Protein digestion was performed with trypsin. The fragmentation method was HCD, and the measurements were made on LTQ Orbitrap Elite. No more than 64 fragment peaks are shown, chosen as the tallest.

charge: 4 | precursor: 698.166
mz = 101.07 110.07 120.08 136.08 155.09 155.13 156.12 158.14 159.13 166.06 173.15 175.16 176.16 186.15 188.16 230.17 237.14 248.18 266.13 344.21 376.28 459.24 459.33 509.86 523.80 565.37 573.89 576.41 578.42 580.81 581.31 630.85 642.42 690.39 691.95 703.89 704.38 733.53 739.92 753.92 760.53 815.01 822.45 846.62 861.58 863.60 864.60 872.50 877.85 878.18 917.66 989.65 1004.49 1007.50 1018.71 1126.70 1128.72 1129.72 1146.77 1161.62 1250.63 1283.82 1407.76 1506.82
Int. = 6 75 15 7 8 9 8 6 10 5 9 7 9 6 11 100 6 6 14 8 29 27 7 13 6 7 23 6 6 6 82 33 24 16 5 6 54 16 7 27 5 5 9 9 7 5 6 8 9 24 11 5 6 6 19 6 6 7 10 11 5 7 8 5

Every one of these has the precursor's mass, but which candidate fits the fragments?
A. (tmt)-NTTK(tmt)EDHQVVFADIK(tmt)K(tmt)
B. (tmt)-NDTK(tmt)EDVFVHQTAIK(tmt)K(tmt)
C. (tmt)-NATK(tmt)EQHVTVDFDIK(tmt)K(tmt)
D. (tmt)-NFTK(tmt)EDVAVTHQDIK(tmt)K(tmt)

Candidate B: (tmt)-NDTK(tmt)EDVFVHQTAIK(tmt)K(tmt).

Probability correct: 0.99
Assignments:
m/z 101.07: imm. Q
m/z 110.07: imm. H
m/z 120.08: imm. F
m/z 230.17: whole tag
m/z 237.14: internal-VH
m/z 266.13: internal-HQ
m/z 344.21: b1
m/z 376.28: y1
m/z 459.24: b2
m/z 459.33: y4^2
m/z 509.86: y5^2
m/z 523.80: b5^2
m/z 565.37: y6-NH3^2
m/z 573.89: y6^2
m/z 581.31: b6^2
m/z 630.85: b7^2
m/z 642.42: y7^2
m/z 691.95: y8^2
m/z 704.38: b8^2
m/z 733.53: y2
m/z 753.92: b9^2
m/z 815.01: y10^2
m/z 822.45: b10^2
m/z 846.62: y3
m/z 917.66: y4
m/z 1018.71: y5
m/z 1146.77: y6
m/z 1161.62: b6
m/z 1283.82: y7
m/z 1407.76: b8
m/z 1506.82: b9